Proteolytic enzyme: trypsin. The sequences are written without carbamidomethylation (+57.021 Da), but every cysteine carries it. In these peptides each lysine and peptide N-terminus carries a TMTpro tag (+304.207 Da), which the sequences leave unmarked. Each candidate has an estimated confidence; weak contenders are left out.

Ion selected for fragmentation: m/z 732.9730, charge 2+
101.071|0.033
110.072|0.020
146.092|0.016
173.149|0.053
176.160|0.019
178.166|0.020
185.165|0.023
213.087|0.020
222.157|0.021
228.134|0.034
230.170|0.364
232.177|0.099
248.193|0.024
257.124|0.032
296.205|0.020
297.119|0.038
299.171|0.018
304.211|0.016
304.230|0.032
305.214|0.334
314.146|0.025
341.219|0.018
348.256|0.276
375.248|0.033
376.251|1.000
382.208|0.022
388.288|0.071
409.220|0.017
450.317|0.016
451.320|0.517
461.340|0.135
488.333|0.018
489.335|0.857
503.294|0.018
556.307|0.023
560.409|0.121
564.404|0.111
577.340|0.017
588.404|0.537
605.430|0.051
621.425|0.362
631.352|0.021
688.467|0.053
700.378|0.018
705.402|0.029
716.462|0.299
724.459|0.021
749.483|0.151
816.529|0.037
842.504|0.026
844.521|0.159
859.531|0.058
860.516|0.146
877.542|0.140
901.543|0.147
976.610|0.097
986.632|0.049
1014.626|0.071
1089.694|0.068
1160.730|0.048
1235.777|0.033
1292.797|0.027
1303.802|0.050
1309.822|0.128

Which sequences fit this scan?
ALVQQGLK (very strong, 99%)

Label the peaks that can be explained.
* 101.07 = imm Q
* 228.13 = VQ internal
* 257.12 = QQ internal
* 299.17 = QGL internal
* 305.21 = whole tag
* 314.15 = QQG internal
* 341.22 = LVQ internal
* 348.26 = a1
* 375.25 = y4^2+
* 376.25 = b1
* 451.32 = y1
* 461.34 = a2
* 489.34 = b2
* 560.41 = a3
* 564.40 = y2
* 588.40 = b3
* 621.43 = y3
* 688.47 = a4
* 716.46 = b4
* 724.46 = prec-17^2+
* 749.48 = y4
* 816.53 = a5
* 844.52 = b5
* 860.52 = y5-17
* 877.54 = y5
* 901.54 = b6
* 976.61 = y6
* 986.63 = a7
* 1014.63 = b7
* 1089.69 = y7

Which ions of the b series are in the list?
b1, b2, b3, b4, b5, b6 and b7.